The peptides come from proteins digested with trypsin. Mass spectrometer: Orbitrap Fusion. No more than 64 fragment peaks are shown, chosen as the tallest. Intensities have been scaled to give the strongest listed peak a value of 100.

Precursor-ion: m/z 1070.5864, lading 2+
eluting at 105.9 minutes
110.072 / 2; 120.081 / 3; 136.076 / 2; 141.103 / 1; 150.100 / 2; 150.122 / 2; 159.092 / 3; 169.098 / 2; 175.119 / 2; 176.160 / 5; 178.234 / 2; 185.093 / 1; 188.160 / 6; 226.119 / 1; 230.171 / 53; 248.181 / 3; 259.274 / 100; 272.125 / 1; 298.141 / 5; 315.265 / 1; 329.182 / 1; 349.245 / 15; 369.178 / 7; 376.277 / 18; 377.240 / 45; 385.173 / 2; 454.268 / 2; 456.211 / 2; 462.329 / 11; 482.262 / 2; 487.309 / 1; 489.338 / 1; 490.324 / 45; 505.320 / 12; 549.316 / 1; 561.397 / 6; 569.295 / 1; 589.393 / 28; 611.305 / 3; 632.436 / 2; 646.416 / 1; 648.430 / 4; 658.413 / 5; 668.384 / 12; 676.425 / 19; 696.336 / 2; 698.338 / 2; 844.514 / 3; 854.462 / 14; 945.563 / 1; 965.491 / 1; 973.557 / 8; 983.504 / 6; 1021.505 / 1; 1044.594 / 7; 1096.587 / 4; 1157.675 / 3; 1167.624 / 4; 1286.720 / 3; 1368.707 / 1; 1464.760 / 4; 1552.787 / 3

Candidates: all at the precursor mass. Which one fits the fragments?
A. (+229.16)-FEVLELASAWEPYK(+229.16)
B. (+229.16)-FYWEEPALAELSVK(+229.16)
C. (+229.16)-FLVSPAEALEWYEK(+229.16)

The answer is C, (+229.16)-FLVSPAEALEWYEK(+229.16). The b and y ions that match come to 2 for A, 2 for B and 17 for C.

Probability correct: 99%
Matched peaks: 120.081 F immonium; 136.076 Y immonium; 141.103 int. PA-CO; 159.092 W immonium; 169.098 int. PA; 185.093 int. SP; 230.171 tag ion; 272.125 int. AEA; 298.141 int. PAE; 349.245 a1; 369.178 int. PAEA; 376.277 y1; 377.240 b1; 385.173 int. SPAE; 462.329 a2; 482.262 int. PAEAL; 487.309 y2-H2O; 490.324 b2; 505.320 y2; 561.397 a3; 589.393 b3; 611.305 int. PAEALE; 648.430 a4; 658.413 b4-H2O; 668.384 y3; 676.425 b4; 844.514 b6; 854.462 y4; 945.563 a7; 965.491 y5-H2O; 973.557 b7; 983.504 y5; 1044.594 b8; 1096.587 y6; 1157.675 b9; 1167.624 y7; 1286.720 b10; 1464.760 y10